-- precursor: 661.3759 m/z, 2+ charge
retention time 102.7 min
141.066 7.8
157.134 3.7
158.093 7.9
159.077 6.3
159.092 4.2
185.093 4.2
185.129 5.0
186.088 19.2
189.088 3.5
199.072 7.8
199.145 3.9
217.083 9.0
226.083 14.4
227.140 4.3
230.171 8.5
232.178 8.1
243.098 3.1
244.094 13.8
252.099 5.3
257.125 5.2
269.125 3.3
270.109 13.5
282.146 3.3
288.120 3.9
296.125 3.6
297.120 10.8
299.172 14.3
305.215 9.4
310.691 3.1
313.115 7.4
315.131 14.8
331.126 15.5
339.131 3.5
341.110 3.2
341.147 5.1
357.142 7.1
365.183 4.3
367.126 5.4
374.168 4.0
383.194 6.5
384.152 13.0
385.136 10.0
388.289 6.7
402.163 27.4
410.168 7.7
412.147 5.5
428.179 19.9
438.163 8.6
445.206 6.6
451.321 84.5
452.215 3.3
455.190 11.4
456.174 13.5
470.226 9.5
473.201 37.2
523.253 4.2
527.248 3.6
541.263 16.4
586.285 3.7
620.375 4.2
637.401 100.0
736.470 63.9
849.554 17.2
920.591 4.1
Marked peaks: 451.321: y1 +K[+304.2071]; 637.401: y2 +W; 736.470: y3 +V; 849.554: y4 +I; 920.591: y5 +A; 159.077: b2 +AS; 288.120: b3 +E; 402.163: b4 +N; 473.201: b5 +A; 586.285: b6 +I; 620.375: y2-17; 141.066: b2-18; 270.109: b3-18; 384.152: b4-18; 385.136: b4-17; 455.190: b5-18; 456.174: b5-17; 374.168: a4; 445.206: a5; 157.134: int AI-28; 158.093: int NA-28; 185.129: int AI; 186.088: int NA; 189.088: int SE-28; 199.072: int SE-18; 217.083: int SE; 226.083: int EN-18; 244.094: int EN; 297.120: int ENA-18; 299.172: int NAI; 313.115: int SEN-18; 315.131: int ENA; 331.126: int SEN; 159.092: immonium W; 305.215: cleaved tag
Peptide candidates:
  ASENAIVWK[+304.2071]: firm
Modified residues: a TMTpro tag on K9
Calculated monoisotopic mass: 1320.7362 Da
Precursor error: +0.8 ppm
Backbone bonds with an ion: 7 of 8
Protein match: AP-2 complex subunit mu (Ap2m1, P84091)
Protein positions: 346-354
Species: Mus musculus
Residues whose order the peaks leave open: A1-S2

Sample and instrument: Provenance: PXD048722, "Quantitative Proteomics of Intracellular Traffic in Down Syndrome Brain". The sample was sourced from Mus musculus. Experimental condition: strain: Ts65Dn x B6C3F1 offspring; material: cerebral cortex synaptic fraction; extract: Triton-insoluble synaptic fraction. Proteins were subjected to digestion with trypsin. Measured on Orbitrap Fusion.